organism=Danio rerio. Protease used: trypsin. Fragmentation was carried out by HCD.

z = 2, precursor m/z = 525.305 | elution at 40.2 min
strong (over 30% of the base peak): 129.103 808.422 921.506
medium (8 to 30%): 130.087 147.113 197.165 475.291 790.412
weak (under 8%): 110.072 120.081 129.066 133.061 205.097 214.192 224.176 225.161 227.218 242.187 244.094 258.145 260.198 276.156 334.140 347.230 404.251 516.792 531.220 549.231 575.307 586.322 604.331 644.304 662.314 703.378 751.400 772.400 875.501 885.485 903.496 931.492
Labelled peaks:
y1 +K	147.113
y2 +I	260.198
y3 +S	347.230
y4 +G	404.251
y5 +A	475.291
y6 +E	604.331
y7 +F	751.400
y8 +G	808.422
y9 +L	921.506
b2 +KL	242.187
b7	703.378
b8 +S	790.412
b9 +I	903.496
y1-H2O	129.103
y1-NH3	130.087
y6-H2O	586.322
b2-H2O	224.176
b2-NH3	225.161
b8-H2O	772.400
b9-H2O	885.485
a2	214.192
a9	875.501
parent-NH3(2+)	516.792
int AG	129.066
int GF	205.097
int GSI	258.145
int GFE	334.140
immonium F	120.081
Assignment: KLGFEAGSIK
Reliability: almost certain
Modifications: none
Formula: C48H80N12O14
Calculated mass: 1048.5917 Da
Matched intensity: 88%
Precursor neutral mass: 1048.595 Da
Specificity: one end was not made by the enzyme
Residues whose order the peaks leave open: none